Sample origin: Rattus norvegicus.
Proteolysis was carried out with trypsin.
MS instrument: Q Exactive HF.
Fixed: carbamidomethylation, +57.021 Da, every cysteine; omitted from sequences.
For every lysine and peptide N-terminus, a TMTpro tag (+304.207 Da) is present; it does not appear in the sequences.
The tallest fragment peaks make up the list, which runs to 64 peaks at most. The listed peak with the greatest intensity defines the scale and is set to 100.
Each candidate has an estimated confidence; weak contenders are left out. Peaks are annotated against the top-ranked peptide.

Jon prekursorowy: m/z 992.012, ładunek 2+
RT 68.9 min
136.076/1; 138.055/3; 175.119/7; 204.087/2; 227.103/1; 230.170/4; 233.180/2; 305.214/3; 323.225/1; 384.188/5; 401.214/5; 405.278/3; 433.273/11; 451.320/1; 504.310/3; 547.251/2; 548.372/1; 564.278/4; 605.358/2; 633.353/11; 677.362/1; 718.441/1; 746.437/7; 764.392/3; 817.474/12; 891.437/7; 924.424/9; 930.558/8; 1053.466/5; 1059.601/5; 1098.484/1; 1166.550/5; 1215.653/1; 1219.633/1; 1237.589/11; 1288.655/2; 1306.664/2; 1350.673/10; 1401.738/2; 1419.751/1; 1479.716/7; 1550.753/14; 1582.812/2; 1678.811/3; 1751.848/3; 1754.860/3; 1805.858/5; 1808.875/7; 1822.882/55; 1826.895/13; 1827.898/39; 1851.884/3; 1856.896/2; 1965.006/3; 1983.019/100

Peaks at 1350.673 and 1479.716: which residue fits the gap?
The step is 129.043; glutamate (E) has residue mass 129.043 and matches it.

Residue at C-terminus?
Arginine (R)

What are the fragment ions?
y1 at 175.119 | y3 at 401.214 | y4 at 564.278 | y5 at 677.362 | y6 at 764.392 | y7 at 924.424 | y8 at 1053.466 | y9 at 1166.550 | y10 at 1237.589 | y11 at 1350.673 | y12 at 1479.716 | y13 at 1550.753 | b1 at 433.273 | b2 at 504.310 | b3 at 633.353 | b4 at 746.437 | b5 at 817.474 | b6 at 930.558 | b7 at 1059.601 | b8 at 1219.633 | b9 at 1306.664 | b10 at 1419.751 | b11 at 1582.812 | y3-NH3 at 384.188 | y4-NH3 at 547.251 | b9-H2O at 1288.655 | b10-H2O at 1401.738 | a1 at 405.278 | a3 at 605.358 | a4 at 718.441 | p at 1983.019 | immonium Y at 136.076 | intact tag at 305.214

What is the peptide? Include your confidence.
QAEIAIECSIYPER
Conf.: 99%

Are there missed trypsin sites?
There are none.

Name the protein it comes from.
Phosphatidylinositol 4-kinase type 2-alpha (Pi4k2a, Q99M64), residues 115 to 128.

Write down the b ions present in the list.
b1, b2, b3, b4, b5, b6, b7, b8, b9, b10 and b11.